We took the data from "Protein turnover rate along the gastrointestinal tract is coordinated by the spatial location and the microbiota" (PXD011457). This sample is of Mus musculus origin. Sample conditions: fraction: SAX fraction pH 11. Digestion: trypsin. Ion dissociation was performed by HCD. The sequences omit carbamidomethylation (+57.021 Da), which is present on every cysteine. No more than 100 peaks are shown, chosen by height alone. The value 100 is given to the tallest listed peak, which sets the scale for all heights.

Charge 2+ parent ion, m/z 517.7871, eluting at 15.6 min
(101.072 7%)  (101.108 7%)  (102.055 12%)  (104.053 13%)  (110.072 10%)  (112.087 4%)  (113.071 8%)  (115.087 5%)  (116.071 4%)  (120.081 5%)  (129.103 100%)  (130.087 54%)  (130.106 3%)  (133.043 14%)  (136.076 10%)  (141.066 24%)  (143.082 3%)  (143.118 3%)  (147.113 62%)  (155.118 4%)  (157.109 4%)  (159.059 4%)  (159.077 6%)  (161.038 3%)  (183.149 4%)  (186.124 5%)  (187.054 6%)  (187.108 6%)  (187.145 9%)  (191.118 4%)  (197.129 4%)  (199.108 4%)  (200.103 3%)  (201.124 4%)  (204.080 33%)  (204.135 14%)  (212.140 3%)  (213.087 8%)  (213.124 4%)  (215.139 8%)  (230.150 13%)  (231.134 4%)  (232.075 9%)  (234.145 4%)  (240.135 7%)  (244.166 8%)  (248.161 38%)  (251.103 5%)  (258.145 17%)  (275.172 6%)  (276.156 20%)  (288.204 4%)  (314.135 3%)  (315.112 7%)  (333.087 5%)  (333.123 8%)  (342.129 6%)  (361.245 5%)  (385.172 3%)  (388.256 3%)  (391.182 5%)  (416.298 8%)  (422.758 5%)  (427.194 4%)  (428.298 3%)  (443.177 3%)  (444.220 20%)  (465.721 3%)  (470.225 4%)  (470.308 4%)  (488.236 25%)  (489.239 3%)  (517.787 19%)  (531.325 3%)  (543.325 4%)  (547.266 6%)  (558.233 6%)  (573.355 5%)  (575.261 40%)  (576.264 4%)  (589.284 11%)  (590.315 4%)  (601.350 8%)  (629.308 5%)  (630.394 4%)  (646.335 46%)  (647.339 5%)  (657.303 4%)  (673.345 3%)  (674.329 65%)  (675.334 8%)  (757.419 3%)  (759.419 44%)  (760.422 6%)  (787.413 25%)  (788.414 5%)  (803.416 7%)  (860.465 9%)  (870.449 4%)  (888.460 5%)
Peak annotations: y1+ +K at 147.11, y2+ +T at 248.16, y3+ +I at 361.25, b4+ at 444.22, b5+ +M at 575.26, b6+ +V at 674.33, b7+ +I at 787.41, b8+ +T at 888.46, y1-H2O+ at 129.10, y1-NH3+ at 130.09, y2-H2O+ at 230.15, y2-NH3+ at 231.13, b4-NH3+ at 427.19, b5-NH3+ at 558.23, b6-NH3+ at 657.30, b8-H2O+ at 870.45, a5+ at 547.27, a6+ at 646.34, a7+ at 759.42, a8+ at 860.47, precursor++ at 517.79, immonium K at 101.11, immonium E at 102.06, immonium M at 104.05, immonium R-NH3 at 112.09, y1-H2O+ isotope at 130.11, b5+ isotope at 576.26, a6+ isotope at 647.34, b6+ isotope at 675.33, a7+ isotope at 760.42, b7+ isotope at 788.41
Proposed peptide: RGTEMVITK (almost certain)
Formula: C43H79N13O14S
Matched intensity: 58%
Protein match: T-box transcription factor TBX3 (Tbx3, P70324)
Species: Mus musculus
Precursor neutral mass: 1033.560 Da
Stretches of unproven order: R1-E4
Probably co-isolated: CATITPDEK, charge 2, m/z 517.75; its peaks: b2+ at 232.08, y2+ at 276.16, b3+ at 333.12, y3+ at 391.18, y4+ at 488.24, y5+ at 589.28, y7+ at 803.42